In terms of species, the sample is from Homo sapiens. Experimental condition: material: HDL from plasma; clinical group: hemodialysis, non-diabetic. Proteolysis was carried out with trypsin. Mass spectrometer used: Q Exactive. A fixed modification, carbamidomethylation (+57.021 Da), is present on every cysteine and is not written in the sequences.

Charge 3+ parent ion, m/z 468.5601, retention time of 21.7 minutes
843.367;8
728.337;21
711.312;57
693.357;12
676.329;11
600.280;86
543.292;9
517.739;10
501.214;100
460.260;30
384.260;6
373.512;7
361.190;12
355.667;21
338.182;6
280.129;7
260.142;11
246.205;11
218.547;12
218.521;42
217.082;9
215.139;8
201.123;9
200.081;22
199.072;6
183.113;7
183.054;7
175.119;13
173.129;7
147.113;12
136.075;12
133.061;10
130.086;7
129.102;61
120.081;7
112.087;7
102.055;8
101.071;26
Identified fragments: {"101.071": "Q immonium", "129.102": "y1-H2O", "130.086": "y1-NH3", "147.113": "y1", "173.129": "int. TV-CO", "183.113": "int. TV-H2O", "199.072": "int. TD-H2O", "201.123": "int. TV", "217.082": "int. TD", "260.142": "b2", "361.190": "b3", "460.260": "b4", "501.214": "y4", "543.292": "b5-H2O", "600.280": "y5", "676.329": "b6", "711.312": "y6-NH3", "728.337": "y6", "843.367": "y7"}
Best candidate: KMTVTDQVN[Ammonia-loss]CPK
Match confidence: 0.75
Measured neutral mass: 1402.658 Da